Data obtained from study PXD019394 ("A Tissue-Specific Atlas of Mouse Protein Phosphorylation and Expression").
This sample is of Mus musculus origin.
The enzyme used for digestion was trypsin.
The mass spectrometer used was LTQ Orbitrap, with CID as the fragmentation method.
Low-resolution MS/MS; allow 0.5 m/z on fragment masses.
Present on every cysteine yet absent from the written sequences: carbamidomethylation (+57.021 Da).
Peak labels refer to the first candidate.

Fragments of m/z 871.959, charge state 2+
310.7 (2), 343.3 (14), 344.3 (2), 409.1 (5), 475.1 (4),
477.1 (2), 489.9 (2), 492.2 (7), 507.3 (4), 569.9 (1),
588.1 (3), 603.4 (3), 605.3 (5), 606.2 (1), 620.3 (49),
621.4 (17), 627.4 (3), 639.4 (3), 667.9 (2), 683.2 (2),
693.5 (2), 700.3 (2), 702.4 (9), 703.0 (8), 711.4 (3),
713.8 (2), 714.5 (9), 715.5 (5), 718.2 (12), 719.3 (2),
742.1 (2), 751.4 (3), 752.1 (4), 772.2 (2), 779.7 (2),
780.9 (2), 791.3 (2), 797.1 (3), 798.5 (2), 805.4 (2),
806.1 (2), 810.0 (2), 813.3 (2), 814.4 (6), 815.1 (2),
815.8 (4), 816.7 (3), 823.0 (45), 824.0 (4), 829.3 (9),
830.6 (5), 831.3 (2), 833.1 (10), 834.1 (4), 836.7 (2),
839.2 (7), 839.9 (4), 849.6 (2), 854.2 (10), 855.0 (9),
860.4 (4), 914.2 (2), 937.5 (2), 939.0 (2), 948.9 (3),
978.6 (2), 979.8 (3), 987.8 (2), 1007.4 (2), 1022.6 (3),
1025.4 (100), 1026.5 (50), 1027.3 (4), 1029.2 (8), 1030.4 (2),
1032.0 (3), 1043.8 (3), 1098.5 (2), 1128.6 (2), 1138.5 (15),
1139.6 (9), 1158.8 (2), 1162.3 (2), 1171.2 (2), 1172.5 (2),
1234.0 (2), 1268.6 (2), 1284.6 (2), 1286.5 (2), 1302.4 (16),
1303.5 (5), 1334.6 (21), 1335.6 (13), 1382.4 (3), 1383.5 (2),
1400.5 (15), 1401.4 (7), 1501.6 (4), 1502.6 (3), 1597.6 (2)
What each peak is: 409.1 b3 | 588.1 b5-NH3 | 605.3 b5 | 606.2 b5 isotope | 620.3 b6-H3PO4 | 621.4 b6-H3PO4 isotope | 627.4 y6 | 667.9 y13 2+ | 702.4 y14-H3PO4 2+ | 714.5 y7 | 715.5 y7 isotope | 718.2 b6 | 719.3 b6 isotope | 823.0 precursor-H3PO4 2+ | 829.3 y8 | 914.2 b8 | 1025.4 y10 | 1026.5 y10 isotope | 1138.5 y11 | 1139.6 y11 isotope | 1334.6 y13 | 1335.6 y13 isotope | 1400.5 b13 | 1401.4 b13 isotope | 1501.6 y14 | 1502.6 y14 isotope
Possible peptides:
  LQS(ph)PVLPVDSANVPVK, high, 99%
PTMs: phosphorylation on S3
Molecular formula: C75H128N19O26P
Calculated monoisotopic mass: 1741.9016 Da
Intensity explained: 62%
Backbone bonds with an ion: 8 of 15
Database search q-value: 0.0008
Source protein: Acrosomal protein KIAA1210 (Kiaa1210, E9Q0C6)
Protein positions: 1374-1389
Species: Mus musculus
Residues whose order the peaks leave open: L1-Q2, P4-V5, P7-V8, A11-V13, P14-K16